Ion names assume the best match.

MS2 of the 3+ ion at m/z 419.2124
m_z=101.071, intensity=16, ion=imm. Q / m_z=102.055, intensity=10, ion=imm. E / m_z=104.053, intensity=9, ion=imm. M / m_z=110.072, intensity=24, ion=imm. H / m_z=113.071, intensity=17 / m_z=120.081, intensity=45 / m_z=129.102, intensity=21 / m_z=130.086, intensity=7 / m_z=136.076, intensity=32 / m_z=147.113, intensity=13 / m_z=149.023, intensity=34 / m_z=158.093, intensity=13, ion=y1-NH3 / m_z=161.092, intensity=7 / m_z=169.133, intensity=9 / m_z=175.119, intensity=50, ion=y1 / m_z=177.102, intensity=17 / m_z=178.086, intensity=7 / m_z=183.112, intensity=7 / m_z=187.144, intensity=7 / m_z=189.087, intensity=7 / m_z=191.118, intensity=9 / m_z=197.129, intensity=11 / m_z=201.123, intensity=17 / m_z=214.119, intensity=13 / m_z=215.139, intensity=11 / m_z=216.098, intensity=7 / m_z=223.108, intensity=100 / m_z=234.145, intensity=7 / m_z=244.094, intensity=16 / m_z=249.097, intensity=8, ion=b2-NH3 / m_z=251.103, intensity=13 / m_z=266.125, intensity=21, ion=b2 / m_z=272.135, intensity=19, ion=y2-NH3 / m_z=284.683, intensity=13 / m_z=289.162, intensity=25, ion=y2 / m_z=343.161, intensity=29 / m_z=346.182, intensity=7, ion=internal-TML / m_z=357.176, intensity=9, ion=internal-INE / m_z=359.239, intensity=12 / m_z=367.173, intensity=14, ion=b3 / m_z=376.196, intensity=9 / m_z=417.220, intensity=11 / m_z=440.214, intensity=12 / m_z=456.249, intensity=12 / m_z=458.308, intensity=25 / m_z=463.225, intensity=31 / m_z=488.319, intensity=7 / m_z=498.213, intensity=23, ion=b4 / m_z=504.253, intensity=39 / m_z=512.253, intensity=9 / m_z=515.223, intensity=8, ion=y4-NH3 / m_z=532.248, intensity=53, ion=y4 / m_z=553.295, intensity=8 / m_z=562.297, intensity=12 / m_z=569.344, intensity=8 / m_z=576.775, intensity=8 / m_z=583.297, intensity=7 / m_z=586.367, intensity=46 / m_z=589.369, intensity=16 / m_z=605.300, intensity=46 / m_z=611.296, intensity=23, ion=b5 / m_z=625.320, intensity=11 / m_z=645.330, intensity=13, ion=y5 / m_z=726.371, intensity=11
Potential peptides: {"HQTMLINENR": "confident, 99%"}
Modifications: none
Calculated mass: 1254.6139 Da
Error: +1.2 ppm
Cleavages seen: 7 of 9
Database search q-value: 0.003
Precursor neutral mass: 1254.615 Da
Residues the ladder does not order: H1-Q2, N7-E8

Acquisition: Proteolytic enzyme: trypsin. For these measurements the instrument was Q Exactive HF and fragmentation was done by HCD.